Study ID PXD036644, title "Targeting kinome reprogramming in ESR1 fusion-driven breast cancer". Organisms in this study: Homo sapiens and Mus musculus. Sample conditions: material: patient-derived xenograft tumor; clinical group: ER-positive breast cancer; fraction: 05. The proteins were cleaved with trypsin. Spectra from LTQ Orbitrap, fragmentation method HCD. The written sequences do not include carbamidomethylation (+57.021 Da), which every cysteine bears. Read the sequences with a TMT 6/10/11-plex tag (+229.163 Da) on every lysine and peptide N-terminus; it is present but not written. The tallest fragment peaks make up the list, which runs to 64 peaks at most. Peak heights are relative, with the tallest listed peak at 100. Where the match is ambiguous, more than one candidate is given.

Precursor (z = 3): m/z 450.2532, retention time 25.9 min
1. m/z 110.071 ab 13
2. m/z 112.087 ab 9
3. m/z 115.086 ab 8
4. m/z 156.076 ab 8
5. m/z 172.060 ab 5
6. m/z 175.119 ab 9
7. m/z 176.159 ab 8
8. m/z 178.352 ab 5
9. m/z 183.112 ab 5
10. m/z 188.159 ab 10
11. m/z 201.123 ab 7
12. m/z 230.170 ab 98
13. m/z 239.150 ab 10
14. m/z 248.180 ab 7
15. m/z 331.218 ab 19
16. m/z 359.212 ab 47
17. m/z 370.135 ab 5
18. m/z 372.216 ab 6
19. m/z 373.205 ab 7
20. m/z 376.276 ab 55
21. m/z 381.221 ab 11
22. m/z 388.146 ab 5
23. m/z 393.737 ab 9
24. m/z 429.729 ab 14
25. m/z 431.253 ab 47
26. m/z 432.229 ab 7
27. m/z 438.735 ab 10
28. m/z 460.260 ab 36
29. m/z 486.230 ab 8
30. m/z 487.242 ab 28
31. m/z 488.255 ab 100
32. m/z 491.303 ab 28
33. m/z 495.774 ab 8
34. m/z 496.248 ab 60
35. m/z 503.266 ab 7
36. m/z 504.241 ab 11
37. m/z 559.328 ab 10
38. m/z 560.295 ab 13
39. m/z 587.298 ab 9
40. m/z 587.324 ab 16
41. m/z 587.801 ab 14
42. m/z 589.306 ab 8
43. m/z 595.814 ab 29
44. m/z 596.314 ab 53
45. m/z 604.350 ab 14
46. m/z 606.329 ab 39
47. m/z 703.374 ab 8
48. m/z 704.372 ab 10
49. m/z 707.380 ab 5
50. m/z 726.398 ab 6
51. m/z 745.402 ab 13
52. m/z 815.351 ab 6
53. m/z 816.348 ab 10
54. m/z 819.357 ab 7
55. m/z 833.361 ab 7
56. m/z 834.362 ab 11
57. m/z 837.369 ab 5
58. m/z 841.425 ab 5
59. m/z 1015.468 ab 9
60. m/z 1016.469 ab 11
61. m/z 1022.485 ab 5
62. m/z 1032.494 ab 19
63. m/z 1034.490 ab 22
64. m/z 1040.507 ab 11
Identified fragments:
y1 +K 376.28
y2 +D 491.30
y3 +D 606.33
y5^2+ +VR 431.25
y6^2+ +E 495.77
b1 +E 359.21
b2 +E 488.26
b3 +V 587.32
b4^2+ +R 372.22
b5^2+ +D 429.73
b6^2+ +D 487.24
y3-NH3 589.31
y4-NH3 745.40
y4-NH3^2+ 373.21
b4-NH3 726.40
b5-NH3 841.43
a1 331.22
a2 460.26
a3 559.33
int. VRDD 486.23
imm R-NH3 112.09
tag ion 230.17
Best hit: EEVRDDK (confident, 99%)
Formula: C51[13C]8H99N13[15N]2O20
Calculated mass: 1347.7400 Da
Precursor error: -1.6 ppm
Precursor neutral mass: 1347.738 Da
Order not shown by the fragments: none